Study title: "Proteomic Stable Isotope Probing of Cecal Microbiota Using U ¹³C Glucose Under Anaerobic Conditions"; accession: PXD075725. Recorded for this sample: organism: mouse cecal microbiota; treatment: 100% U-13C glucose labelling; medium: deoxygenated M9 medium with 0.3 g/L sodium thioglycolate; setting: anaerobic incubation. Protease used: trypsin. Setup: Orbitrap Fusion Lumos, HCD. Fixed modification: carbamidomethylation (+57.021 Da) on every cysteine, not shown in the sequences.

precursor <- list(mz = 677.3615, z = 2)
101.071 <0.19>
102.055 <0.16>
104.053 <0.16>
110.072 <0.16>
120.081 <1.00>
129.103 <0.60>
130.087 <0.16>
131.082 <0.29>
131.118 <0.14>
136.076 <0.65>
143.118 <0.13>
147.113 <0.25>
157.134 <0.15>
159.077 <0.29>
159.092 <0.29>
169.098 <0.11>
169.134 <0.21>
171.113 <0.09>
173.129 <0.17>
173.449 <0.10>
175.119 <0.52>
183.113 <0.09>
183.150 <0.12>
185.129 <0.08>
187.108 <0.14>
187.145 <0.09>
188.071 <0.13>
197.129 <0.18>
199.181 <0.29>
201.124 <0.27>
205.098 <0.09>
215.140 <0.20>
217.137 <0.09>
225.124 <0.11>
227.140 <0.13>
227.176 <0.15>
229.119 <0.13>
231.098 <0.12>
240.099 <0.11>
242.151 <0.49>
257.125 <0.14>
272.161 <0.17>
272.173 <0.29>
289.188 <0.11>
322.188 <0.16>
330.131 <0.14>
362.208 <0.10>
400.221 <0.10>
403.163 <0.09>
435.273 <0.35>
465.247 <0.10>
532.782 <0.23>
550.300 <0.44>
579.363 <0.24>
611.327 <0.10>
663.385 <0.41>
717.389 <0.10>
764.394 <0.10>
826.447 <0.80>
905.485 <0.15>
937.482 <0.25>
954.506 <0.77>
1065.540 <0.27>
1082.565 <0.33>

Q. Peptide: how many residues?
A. 11 residues.

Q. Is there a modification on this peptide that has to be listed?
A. Negative.

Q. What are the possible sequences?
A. SALQQYIDLFR - 99%

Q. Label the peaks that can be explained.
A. 101.071 is imm(Q), 120.081 is imm(F), 131.082 is a2, 136.076 is imm(Y), 157.134 is AL-CO internal, 159.077 is b2, 175.119 is y1, 185.129 is AL internal, 201.124 is ID-CO internal, 229.119 is ID internal, 242.151 is LQ internal, 257.125 is QQ internal, 272.161 is b3, 322.188 is y2, 400.221 is b4, 435.273 is y3, 532.782 is y8-H2O 2+, 550.300 is y4, 663.385 is y5, 826.447 is y6, 937.482 is y7-NH3, 954.506 is y7, 1065.540 is y8-NH3, 1082.565 is y8

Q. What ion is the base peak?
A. The identity of the m/z 120.081 peak is imm(F): the immonium ion of phenylalanine.

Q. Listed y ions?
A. y1, y2, y3, y4, y5, y6, y7 and y8.